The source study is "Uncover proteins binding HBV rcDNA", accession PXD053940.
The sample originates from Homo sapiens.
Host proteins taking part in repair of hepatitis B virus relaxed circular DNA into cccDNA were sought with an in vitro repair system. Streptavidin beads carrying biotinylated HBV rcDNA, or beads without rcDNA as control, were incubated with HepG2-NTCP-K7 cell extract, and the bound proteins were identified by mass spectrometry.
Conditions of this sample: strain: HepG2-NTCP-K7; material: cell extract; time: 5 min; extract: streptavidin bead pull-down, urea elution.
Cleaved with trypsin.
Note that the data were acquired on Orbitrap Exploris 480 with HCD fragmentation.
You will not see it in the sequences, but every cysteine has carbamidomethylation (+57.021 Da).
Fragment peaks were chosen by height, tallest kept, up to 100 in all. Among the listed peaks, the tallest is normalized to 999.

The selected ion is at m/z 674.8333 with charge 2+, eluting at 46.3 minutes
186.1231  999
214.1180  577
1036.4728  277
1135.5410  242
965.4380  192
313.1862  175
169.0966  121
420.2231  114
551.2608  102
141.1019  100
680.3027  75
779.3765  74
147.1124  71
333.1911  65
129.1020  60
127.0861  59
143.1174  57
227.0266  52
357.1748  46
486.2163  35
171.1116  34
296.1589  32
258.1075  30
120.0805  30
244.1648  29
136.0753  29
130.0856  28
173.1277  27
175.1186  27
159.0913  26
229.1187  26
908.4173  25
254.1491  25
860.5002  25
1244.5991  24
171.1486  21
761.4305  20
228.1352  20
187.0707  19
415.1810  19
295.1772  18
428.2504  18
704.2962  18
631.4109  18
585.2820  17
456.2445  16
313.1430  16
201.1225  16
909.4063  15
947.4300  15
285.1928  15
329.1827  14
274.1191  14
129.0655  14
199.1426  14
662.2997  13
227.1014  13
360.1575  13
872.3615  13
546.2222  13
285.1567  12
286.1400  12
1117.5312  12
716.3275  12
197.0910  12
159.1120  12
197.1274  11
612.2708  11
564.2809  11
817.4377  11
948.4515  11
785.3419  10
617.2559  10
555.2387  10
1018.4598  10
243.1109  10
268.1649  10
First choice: NVVAGEVEMSWK
Match probability: 99%
PTMs: none
Theoretical neutral mass: 1347.6493 Da
Mass error: +2.0 ppm
Explained intensity: 80%
Cleavages seen: 10 of 11
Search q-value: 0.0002
Source protein: Villin-1 (VIL1, P09327)
Protein positions: 147-158
Precursor neutral mass: 1347.652 Da
Annotation:
| m/z | ion |
|---|---|
| 147.1124 | y1 |
| 333.1911 | y2 |
| 420.2231 | y3 |
| 551.2608 | y4 |
| 680.3027 | y5 |
| 779.3765 | y6 |
| 908.4173 | y7 |
| 965.4380 | y8 |
| 1036.4728 | y9 |
| 1135.5410 | y10 |
| 214.1180 | b2 |
| 313.1862 | b3 |
| 129.1020 | y1-H2O |
| 130.0856 | y1-NH3 |
| 662.2997 | y5-H2O |
| 947.4300 | y8-H2O |
| 1018.4598 | y9-H2O |
| 1117.5312 | y10-H2O |
| 197.0910 | b2-NH3 |
| 295.1772 | b3-H2O |
| 296.1589 | b3-NH3 |
| 186.1231 | a2 |
| 285.1928 | a3 |
| 129.0655 | AG internal |
| 143.1174 | VA-CO internal |
| 171.1116 | VA internal |
| 171.1486 | VV-CO internal |
| 187.0707 | GE internal |
| 199.1426 | VV internal |
| 201.1225 | EV-CO internal |
| 228.1352 | VAG internal |
| 229.1187 | EV internal |
| 258.1075 | AGE internal |
| 274.1191 | SW internal |
| 286.1400 | GEV internal |
| 357.1748 | VAGE internal |
| 360.1575 | VEM internal |
| 415.1810 | GEVE internal |
| 159.0913 | immonium W |